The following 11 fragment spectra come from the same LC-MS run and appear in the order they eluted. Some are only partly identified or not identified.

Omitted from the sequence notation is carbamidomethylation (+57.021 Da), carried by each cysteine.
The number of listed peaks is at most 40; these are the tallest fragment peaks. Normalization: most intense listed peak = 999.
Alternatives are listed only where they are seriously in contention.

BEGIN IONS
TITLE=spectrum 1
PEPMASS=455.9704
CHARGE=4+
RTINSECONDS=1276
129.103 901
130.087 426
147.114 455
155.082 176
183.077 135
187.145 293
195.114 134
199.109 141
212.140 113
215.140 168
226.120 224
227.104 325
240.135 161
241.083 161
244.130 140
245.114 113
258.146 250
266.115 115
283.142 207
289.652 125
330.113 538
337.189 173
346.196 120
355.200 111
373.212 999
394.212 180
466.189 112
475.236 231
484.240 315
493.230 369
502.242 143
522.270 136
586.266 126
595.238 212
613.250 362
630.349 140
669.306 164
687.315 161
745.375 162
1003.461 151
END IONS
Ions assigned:
147.114  y1 +K
373.212  y3 +PE
630.349  y5 +KE
745.375  y6 +D
1003.461  y8 +EE
129.103  y1-H2O
130.087  y1-NH3
258.146  y2-H2O
355.200  y3-H2O
484.240  y4-H2O
493.230  y8-H2O²⁺
183.077  b2-H2O
330.113  b3-H2O
586.266  b5-H2O
687.315  b6-H2O
187.145  TI-CO internal
199.109  EP-CO internal
215.140  TI internal
227.104  EP internal
244.130  DK internal
475.236  AM(ox)KQ internal
Proposed peptide: EAM(ox)KQTIEEDKEPEK
Estimated confidence: 90%
Modifications: oxidation on M3 | Precursor error: +0.8 ppm

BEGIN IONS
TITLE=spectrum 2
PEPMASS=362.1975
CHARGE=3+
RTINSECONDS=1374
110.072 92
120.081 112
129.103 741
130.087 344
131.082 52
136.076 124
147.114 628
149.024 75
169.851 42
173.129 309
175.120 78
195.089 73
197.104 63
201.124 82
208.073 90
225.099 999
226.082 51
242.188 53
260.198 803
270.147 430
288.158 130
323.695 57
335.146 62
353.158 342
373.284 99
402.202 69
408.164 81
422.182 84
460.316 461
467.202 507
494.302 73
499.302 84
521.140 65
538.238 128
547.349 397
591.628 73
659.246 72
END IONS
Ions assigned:
147.114  y1 +K
260.198  y2 +I
373.284  y3 +I
460.316  y4 +S
547.349  y5 +S
225.099  b2 +SH
353.158  b3 +Q
467.202  b4 +N
538.238  b5 +A
129.103  y1-H2O
130.087  y1-NH3
242.188  y2-H2O
335.146  b3-H2O
197.104  a2
173.129  SI-CO internal
201.124  SI internal
270.147  SSI-H2O internal
288.158  SSI internal
110.072  H immonium
Proposed peptide: SHQNASSIIK
Estimated confidence: 99%
Modifications: none | Precursor error: +3.1 ppm

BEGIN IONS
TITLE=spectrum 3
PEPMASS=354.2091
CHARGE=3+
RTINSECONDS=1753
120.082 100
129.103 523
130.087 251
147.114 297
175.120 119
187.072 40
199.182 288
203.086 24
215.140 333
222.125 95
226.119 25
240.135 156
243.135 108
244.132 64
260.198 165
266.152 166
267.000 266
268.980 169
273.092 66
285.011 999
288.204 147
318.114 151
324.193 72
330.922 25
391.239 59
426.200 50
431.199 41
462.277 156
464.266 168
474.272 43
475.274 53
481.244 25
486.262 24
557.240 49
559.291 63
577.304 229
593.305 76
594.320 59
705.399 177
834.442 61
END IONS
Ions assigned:
147.114  y1 +K
260.198  y2 +I
391.239  y3 +M
462.277  y4 +A
577.304  y5 +D
705.399  y6 +K
834.442  y7 +E
474.272  y8²⁺ +I
129.103  y1-H2O
130.087  y1-NH3
559.291  y5-H2O
199.182  a2
318.114  DAM internal
431.199  DAMI internal
Proposed peptide: IIEKDAMIK
Estimated confidence: 99%
Modifications: none | Precursor error: +5.3 ppm

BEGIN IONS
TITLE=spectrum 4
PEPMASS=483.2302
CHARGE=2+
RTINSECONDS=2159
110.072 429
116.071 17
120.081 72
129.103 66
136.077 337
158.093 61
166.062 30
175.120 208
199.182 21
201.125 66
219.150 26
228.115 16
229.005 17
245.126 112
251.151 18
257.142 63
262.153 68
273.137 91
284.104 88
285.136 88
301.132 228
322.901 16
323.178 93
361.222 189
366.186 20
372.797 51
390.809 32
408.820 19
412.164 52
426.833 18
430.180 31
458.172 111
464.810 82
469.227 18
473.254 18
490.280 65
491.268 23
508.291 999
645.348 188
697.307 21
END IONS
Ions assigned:
175.120  y1 +R
262.153  y2 +S
361.222  y3 +V
508.291  y4 +F
645.348  y5 +H
323.178  y5²⁺
458.172  b3 +(ac)-DYH
158.093  y1-NH3
245.126  y2-NH3
490.280  y4-H2O
491.268  y4-NH3
430.180  a3
257.142  HF-CO internal
273.137  YH-CO internal
285.136  HF internal
301.132  YH internal
110.072  H immonium
120.081  F immonium
136.077  Y immonium
Proposed peptide: (ac)-DYHFVSR
Estimated confidence: 99%
Modifications: acetylation on the N-terminus | Precursor error: +5.8 ppm

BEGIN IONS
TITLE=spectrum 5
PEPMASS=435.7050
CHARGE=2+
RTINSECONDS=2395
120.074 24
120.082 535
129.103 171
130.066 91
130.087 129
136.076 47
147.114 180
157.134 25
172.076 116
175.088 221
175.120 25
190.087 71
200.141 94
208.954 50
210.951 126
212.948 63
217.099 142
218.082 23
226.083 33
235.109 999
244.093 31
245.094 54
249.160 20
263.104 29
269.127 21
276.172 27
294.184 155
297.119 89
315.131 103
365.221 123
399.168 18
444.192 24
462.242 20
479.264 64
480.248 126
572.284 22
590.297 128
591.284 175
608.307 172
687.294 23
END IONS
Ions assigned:
147.114  y1 +K
294.184  y2 +F
365.221  y3 +A
480.248  y4 +N(deam)
608.307  y5 +Q
263.104  b2 +DF
129.103  y1-H2O
130.087  y1-NH3
276.172  y2-H2O
591.284  y5-NH3
245.094  b2-H2O
235.109  a2
244.093  QN(deam) internal
315.131  QN(deam)A internal
120.082  F immonium
Proposed peptide: DFQN(deam)AFK
Estimated confidence: 75%
Not ruled out: DFQ(deam)NAFK, probability 20%

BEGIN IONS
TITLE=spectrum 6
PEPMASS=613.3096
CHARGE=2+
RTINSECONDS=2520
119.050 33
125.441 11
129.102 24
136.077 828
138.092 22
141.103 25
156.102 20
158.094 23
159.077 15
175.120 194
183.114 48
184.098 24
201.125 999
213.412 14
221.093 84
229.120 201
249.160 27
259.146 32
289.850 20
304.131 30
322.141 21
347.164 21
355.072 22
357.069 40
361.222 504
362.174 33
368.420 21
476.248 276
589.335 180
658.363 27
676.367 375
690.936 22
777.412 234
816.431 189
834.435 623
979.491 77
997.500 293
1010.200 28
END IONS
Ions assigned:
175.120  y1 +R
361.222  y3 +SV
476.248  y4 +D
589.335  y5 +I
676.367  y6 +S
777.412  y7 +T
834.435  y8 +G
997.500  y9 +Y
229.120  b2 +N(deam)L
158.094  y1-NH3
816.431  y8-H2O
979.491  y9-H2O
201.125  a2
159.077  GT internal
221.093  YG internal
304.131  YGT-H2O internal
322.141  YGT internal
136.077  Y immonium
Proposed peptide: N(deam)LYGTSIDSVR
Estimated confidence: 99%
Modifications: deamidation on N1 | Precursor error: +4.9 ppm

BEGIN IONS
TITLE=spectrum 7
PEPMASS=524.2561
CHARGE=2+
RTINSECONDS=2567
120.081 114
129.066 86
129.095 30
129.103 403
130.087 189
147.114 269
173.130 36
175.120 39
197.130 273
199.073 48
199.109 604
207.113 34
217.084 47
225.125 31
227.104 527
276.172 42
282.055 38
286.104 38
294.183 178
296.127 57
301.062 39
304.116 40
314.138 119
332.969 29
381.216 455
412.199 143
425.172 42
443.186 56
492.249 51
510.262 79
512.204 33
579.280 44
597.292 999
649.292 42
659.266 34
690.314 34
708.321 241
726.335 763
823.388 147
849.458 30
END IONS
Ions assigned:
147.114  y1 +K
294.183  y2 +F
381.216  y3 +S
510.262  y4 +E
597.292  y5 +S
726.335  y6 +E
823.388  y7 +P
412.199  y7²⁺
225.125  b2 +(pyro)-QL
129.103  y1-H2O
130.087  y1-NH3
276.172  y2-H2O
492.249  y4-H2O
579.280  y5-H2O
708.321  y6-H2O
207.113  b2-H2O
649.292  b6-H2O
197.130  a2
199.073  ES-H2O internal
199.109  PE-CO internal
217.084  ES internal
227.104  PE internal
286.104  SES-H2O internal
296.127  PES-H2O internal
304.116  SES internal
314.138  PES internal
120.081  F immonium
Proposed peptide: (pyro)-QLPESESFK
Estimated confidence: 99%
Modifications: cyclisation to pyroglutamate on the N-terminus | Precursor error: +5.3 ppm

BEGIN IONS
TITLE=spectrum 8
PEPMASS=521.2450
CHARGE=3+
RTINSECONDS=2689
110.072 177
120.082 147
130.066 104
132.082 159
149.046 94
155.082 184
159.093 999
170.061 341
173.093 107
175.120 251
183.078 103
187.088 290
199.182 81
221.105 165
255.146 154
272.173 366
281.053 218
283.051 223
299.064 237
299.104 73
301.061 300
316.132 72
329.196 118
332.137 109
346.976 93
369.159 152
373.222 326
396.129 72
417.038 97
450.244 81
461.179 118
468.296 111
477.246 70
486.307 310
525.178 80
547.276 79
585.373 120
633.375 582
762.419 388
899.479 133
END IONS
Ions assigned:
175.120  y1 +R
272.173  y2 +P
373.222  y3 +T
486.307  y4 +L
633.375  y5 +F
762.419  y6 +E
899.479  y7 +H
450.244  y7²⁺
255.146  y2-NH3
468.296  y4-H2O
183.078  b2-H2O
369.159  b3-H2O
173.093  a2
316.132  WE internal
110.072  H immonium
120.082  F immonium
159.093  W immonium
Proposed peptide: EAWEM(ox)HEFLTPR
Estimated confidence: 99%
Modifications: oxidation on M5 | Precursor error: +6.4 ppm

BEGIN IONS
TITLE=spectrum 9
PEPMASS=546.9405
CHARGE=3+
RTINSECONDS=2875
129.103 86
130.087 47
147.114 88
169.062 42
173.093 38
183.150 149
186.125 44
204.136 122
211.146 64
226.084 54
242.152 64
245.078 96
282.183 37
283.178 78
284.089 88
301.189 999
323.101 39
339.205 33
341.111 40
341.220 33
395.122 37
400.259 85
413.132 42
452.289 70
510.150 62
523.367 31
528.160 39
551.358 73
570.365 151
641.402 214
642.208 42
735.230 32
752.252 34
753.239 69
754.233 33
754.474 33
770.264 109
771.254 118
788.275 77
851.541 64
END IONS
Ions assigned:
147.114  y1 +K
204.136  y2 +G
301.189  y3 +P
400.259  y4 +V
570.365  y6 +GL
641.402  y7 +A
851.541  y9 +PL
788.275  b7
129.103  y1-H2O
130.087  y1-NH3
186.125  y2-H2O
283.178  y3-H2O
169.062  b2-H2O
284.089  b3-H2O
413.132  b4-H2O
528.160  b5-H2O
642.208  b6-H2O
770.264  b7-H2O
771.254  b7-NH3
183.150  PL-CO internal
211.146  PL internal
242.152  LAG internal
245.078  DE internal
282.183  PLA internal
339.205  QPL internal
341.220  AGLV internal
452.289  PLAGL internal
551.358  PLAGLV internal
Proposed peptide: EGDEDNQPLAGLVPGK
Estimated confidence: 99%
Modifications: none | Precursor error: +6.1 ppm

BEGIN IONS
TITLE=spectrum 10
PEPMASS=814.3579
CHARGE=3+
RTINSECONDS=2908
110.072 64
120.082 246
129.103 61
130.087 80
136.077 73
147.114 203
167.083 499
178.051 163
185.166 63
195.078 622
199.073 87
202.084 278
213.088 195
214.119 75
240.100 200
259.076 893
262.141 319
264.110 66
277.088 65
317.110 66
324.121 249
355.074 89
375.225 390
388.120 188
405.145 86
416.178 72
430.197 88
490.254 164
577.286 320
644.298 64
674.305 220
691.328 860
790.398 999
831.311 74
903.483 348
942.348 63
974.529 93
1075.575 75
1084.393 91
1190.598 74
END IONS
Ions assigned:
147.114  y1 +K
262.141  y2 +D
375.225  y3 +L
490.254  y4 +D
577.286  y5 +S
691.328  y6 +N
790.398  y7 +V
903.483  y8 +I
974.529  y9 +A
1075.575  y10 +T
1190.598  y11 +D
129.103  y1-H2O
130.087  y1-NH3
674.305  y6-NH3
202.084  NS internal
214.119  VN internal
317.110  NSD internal
416.178  VNSD internal
430.197  NSDL internal
110.072  H immonium
120.082  F immonium
136.077  Y immonium
Proposed peptide: EMEQNN(deam)GHYFDTAIVNSDLDK
Estimated confidence: 75%
Not ruled out: EMEQN(deam)NGHYFDTAIVNSDLDK, probability 15%; EMEQ(deam)NNGHYFDTAIVNSDLDK, probability 10%

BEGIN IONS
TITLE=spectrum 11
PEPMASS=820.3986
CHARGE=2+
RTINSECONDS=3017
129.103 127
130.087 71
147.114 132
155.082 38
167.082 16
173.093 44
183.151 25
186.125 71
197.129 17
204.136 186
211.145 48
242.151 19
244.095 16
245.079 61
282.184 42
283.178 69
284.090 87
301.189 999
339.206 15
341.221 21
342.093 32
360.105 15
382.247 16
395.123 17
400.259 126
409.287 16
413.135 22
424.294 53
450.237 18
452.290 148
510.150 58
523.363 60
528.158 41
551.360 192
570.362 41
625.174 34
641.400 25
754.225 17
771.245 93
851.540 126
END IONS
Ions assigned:
147.114  y1 +K
204.136  y2 +G
301.189  y3 +P
400.259  y4 +V
570.362  y6 +GL
641.400  y7 +A
851.540  y9 +PL
129.103  y1-H2O
130.087  y1-NH3
186.125  y2-H2O
283.178  y3-H2O
382.247  y4-H2O
284.090  b3-H2O
413.135  b4-H2O
528.158  b5-H2O
771.245  b7-H2O
155.082  PG internal
183.151  PL-CO internal
197.129  VP internal
211.145  PL internal
242.151  LAG internal
244.095  N(deam)Q internal
245.079  DE internal
282.184  PLA internal
339.206  QPL internal
341.221  AGLV internal
342.093  DED-H2O internal
360.105  DED internal
452.290  PLAGL internal
551.360  PLAGLV internal
Proposed peptide: EGDEDN(deam)QPLAGLVPGK
Estimated confidence: 50%
Not ruled out: EGDEDNQ(deam)PLAGLVPGK, probability 40%

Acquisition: The sample was obtained from Homo sapiens. Peptides were generated by digestion with trypsin. These are HCD spectra.